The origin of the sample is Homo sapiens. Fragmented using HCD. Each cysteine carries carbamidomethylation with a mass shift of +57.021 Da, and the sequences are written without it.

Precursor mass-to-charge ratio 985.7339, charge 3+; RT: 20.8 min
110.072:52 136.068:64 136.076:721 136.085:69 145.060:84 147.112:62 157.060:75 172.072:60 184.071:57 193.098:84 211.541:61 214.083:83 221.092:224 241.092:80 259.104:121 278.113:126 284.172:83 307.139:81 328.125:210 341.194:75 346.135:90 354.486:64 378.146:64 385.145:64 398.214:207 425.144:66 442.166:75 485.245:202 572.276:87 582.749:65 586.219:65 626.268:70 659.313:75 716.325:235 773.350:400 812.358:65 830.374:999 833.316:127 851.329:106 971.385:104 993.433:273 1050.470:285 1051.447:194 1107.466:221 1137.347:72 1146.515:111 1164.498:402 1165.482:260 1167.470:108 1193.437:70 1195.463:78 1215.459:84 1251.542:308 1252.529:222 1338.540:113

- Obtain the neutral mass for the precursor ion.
  The value is 2954.180 Da, the product of (m/z − 1.00728) and 3.

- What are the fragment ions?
  147.112 y1 +K | 284.172 y2 +H | 341.194 y3 +G | 398.214 y4 +G | 485.245 y5 +S | 572.276 y6 +S | 659.313 y7 +S | 716.325 y8 +G | 773.350 y9 +G | 830.374 y10 +G | 993.433 y11 +Y | 1050.470 y12 +G | 1107.466 y13 +G | 1164.498 y14 +G | 582.749 y14++ | 1251.542 y15 +S | 626.268 y15++ | 971.385 y25++ | 1195.463 y31++ | 221.092 b2 +YG | 278.113 b3 +G | 851.329 b12 | 812.358 y10-H2O | 1146.515 y14-H2O | 1215.459 y32-NH3++ | 833.316 b12-H2O | 193.098 a2 | 145.060 GS internal | 172.072 GGG internal | 259.104 GGGS internal | 110.072 imm H | 136.076 imm Y

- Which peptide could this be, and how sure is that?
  {"YGGGSSGGGGGGYGGGSSGGGSSSGGGYGGGSSSGGHK": "99%"}

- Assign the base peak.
  Ion y10 is the peak at m/z 830.374: the last 10 residues (GGGSSSGGHK), charge 1+.

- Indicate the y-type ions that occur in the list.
  y1, y2, y3, y4, y5, y6, y7, y8, y9, y10, y11, y12, y13, y14, y15, y25 and y31.